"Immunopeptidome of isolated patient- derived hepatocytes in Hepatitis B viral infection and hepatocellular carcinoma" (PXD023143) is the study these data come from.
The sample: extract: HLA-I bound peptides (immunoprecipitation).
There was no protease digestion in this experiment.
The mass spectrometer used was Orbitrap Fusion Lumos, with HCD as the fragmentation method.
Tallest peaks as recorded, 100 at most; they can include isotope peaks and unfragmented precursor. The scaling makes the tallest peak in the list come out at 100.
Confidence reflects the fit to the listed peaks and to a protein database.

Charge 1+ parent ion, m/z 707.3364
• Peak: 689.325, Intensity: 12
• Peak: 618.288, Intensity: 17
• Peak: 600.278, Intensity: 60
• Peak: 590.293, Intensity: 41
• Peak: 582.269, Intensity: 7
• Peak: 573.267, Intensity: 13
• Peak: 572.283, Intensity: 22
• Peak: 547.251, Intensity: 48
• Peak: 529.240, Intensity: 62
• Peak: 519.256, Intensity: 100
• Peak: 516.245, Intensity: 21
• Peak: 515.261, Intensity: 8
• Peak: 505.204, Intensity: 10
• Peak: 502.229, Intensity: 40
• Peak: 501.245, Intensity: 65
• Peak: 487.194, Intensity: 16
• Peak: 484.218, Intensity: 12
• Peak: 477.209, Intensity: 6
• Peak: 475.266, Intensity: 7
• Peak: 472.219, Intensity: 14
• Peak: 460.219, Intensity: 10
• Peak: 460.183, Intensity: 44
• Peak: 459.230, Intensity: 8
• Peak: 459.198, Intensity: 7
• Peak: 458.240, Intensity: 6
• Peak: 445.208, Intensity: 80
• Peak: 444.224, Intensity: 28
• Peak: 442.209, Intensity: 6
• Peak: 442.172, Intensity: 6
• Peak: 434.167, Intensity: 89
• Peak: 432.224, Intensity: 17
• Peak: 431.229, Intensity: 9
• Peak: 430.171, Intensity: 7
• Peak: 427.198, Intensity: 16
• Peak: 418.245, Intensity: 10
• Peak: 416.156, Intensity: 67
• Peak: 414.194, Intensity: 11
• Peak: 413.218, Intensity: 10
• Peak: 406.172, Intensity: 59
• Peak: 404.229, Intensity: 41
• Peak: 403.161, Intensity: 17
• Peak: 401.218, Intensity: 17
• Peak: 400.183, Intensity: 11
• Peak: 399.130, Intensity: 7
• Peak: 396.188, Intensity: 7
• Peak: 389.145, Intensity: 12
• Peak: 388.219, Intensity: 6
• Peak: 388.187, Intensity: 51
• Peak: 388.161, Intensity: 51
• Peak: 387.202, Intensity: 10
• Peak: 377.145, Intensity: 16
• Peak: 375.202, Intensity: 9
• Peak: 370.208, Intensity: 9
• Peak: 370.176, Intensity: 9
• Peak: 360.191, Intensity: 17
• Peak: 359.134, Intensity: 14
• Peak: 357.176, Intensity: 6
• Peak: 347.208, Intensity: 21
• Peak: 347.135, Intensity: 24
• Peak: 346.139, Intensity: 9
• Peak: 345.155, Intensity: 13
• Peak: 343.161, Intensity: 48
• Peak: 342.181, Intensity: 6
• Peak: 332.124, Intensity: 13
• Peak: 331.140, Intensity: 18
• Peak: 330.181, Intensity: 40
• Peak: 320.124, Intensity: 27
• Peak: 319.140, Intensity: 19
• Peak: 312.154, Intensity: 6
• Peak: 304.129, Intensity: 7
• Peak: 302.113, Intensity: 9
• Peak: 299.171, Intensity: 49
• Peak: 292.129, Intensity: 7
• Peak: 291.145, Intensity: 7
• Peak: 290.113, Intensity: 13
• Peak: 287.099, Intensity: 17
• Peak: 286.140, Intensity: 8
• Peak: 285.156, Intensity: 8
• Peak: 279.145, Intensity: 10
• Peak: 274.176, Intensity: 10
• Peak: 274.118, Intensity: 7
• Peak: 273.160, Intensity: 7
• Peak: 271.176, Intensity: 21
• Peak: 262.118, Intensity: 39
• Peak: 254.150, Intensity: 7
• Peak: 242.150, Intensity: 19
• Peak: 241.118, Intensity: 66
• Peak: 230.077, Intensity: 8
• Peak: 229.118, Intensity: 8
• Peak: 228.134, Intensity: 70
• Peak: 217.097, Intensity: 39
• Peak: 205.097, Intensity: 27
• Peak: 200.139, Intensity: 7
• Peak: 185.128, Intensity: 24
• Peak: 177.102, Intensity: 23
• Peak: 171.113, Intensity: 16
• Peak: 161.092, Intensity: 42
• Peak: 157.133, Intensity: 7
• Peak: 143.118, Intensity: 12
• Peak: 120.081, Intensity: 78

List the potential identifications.
DGFGGLAA [confident, 99%]

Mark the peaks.
imm F: 120.081
y2: 161.092
internal-GGL: 228.134
internal-GLA: 242.150
internal-GFG: 262.118
y3: 274.176
a3: 292.129
internal-GGLA: 299.171
internal-GFGG: 319.140
b3: 320.124
b4-H2O: 359.134
internal-FGGL: 375.202
b4: 377.145
y5: 388.219
a5: 406.172
b5-H2O: 416.156
b5: 434.167
a6: 519.256
b6-H2O: 529.240
b6: 547.251
a7: 590.293
b7-H2O: 600.278
b7: 618.288
precursor-H2O: 689.325

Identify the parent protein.
Far upstream element-binding protein 3 (FUBP3, Q96I24), residues 328 to 335.

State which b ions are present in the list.
b3, b4, b5, b6 and b7.

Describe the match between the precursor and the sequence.
Calculation gives m/z 707.3359, hence an error of +0.7 ppm.

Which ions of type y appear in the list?
y2, y3 and y5.